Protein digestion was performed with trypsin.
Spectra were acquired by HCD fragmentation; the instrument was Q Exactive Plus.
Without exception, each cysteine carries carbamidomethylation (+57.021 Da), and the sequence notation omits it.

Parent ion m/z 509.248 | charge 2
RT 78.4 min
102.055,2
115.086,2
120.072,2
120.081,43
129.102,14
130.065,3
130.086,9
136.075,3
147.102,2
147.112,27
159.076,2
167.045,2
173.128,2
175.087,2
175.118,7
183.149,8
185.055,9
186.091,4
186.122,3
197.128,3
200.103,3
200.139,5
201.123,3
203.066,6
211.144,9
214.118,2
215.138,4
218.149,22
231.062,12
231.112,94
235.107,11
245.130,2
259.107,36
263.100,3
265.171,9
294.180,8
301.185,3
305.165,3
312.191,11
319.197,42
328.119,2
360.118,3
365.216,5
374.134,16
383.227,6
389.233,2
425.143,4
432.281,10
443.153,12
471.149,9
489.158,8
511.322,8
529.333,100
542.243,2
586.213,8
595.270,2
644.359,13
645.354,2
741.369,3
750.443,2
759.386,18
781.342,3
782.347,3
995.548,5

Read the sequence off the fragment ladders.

The neutral mass is 1016.481 Da for the 2+ precursor at m/z 509.248.

y ladder, read from the C-terminal end, beginning with water plus a proton (19.018):
y1 147.112: +128.094 = K
y2 218.149: +71.037 = A
y3 319.197: +101.048 = T
y4 432.281: +113.084 = L/I
y5 529.333: +97.052 = P
y6 644.359: +115.026 = D
y7 759.386: +115.027 = D
How far from the last y ion to MH+? 258.10 = tentatively E + E

b series, read from the N-terminus, beginning at a proton (1.007):
b2 259.107: +258.100 = tentatively E + E
b3 374.134: +115.027 = D
b4 489.158: +115.024 = D
b5 586.213: +97.055 = P

Partial sequence: {258.100}DDPLTAK. L = Leu or Ile.

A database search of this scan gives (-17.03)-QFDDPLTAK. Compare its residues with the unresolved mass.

258.100 Da is (-17.03)-QF, whose residues add up to 258.100.
Its calculated mass is 1016.481 Da, and the precursor gives 1016.481.

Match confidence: very strong, 99%
Fragment assignments: 529.333 -> y5+, 231.112 -> a2+, 120.081 -> imm. F, 319.197 -> y3+, 259.107 -> b2+, 147.112 -> y1+, 218.149 -> y2+, 759.386 -> y7+, 374.134 -> b3+, 129.102 -> y1-H2O+, 644.359 -> y6+, 231.062 -> int(DD), 312.191 -> int(PLT), 235.107 -> int(FD-CO), 432.281 -> y4+, 130.086 -> y1-NH3+, 471.149 -> b4-H2O+, 265.171 -> y5++, 211.144 -> int(PL), 489.158 -> b4+, 511.322 -> y5-H2O+, 586.213 -> b5+, 183.149 -> int(PL-CO), 294.180 -> int(PLT-H2O), 383.227 -> int(PLTA), 203.066 -> int(DD-CO), 200.139 -> y2-H2O+, 215.138 -> int(LT), 301.185 -> y3-H2O+, 197.128 -> int(LT-H2O), 263.100 -> int(FD), 201.123 -> y2-NH3+, 741.369 -> y7-H2O+